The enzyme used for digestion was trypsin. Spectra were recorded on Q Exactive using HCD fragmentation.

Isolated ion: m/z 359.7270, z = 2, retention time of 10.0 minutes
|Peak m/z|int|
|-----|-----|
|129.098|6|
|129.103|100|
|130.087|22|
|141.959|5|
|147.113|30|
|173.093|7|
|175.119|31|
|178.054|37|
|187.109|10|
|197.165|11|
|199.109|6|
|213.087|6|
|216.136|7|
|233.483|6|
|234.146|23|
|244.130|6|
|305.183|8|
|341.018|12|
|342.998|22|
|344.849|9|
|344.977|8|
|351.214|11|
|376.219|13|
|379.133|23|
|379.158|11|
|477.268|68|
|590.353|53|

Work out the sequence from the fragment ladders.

The precursor is at m/z 359.7270, its charge is 2+, and its neutral mass is 717.439 Da.

From the C-terminus, the y series, with water plus one proton (19.018) as its origin:
y1 147.113: +128.095 = K
y2 234.146: +87.033 = S
y3 305.183: +71.037 = A
y4 376.219: +71.036 = A
y5 477.268: +101.049 = T
y6 590.353: +113.085 = L/I
Delta (MH+ - last y): 128.09 = K

The peptide comes out as KITAASK, calculated mass 717.438 Da. Note that the steps do not separate L from I.

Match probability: 99%
Annotated peaks: y1 = 147.113; y2 = 234.146; y3 = 305.183; y4 = 376.219; y5 = 477.268; y6 = 590.353; y1-H2O = 129.103; y1-NH3 = 130.087; y2-H2O = 216.136; precursor-NH3^2 = 351.214; TA internal = 173.093; TAA internal = 244.130